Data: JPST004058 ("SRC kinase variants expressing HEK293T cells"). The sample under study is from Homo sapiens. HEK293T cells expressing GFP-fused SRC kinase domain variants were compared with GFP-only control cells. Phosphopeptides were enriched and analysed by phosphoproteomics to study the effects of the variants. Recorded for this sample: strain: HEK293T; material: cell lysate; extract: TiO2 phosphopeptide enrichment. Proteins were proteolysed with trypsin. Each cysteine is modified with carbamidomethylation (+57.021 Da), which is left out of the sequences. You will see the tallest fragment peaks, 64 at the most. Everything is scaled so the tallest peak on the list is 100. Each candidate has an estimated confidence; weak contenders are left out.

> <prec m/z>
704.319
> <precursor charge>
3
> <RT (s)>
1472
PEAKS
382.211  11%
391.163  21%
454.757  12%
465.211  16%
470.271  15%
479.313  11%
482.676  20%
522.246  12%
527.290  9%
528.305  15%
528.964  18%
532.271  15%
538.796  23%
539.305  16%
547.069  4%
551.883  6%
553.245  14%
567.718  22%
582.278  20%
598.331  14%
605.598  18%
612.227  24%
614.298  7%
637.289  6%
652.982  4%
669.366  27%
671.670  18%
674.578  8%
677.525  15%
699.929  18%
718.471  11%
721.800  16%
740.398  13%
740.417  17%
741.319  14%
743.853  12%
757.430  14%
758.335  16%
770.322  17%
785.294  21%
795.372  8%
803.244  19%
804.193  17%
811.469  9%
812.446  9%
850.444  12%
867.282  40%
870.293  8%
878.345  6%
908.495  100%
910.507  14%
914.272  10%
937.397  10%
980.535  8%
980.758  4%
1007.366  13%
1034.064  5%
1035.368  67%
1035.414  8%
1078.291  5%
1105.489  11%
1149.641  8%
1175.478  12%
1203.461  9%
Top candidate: (pyro)-QRS(ph)PS(ph)PAPAPAPAAAAGPPTR
Confidence in the match: 90%
Lower-ranked matches: none
Modifications: cyclisation to pyroglutamate on the N-terminus, phosphorylation on S3 and phosphorylation on S5
Theoretical neutral mass: 2109.9398 Da
Matched intensity: 45%
Bond coverage: 9 of 20
Neutral mass: 2109.935 Da
Order not shown by the fragments: Q1-A7, P10-A11, P12-A13, P18-R21
Ions assigned:
y4: 470.271
y5: 527.290
y6: 598.331
y7: 669.366
y8: 740.398
y10: 908.495
y10^2: 454.757
y12^2: 538.796
b7: 867.282
b8^2: 482.676
b9: 1035.368
b11: 1203.461
b14^2: 721.800
b9-H3PO4: 937.397
b11-H3PO4: 1105.489
b11-H3PO4^2: 553.245
b13-H3PO4^2: 637.289
b16-H3PO4^2: 743.853
parent-H3PO4^3: 671.670
PAAAA internal: 382.211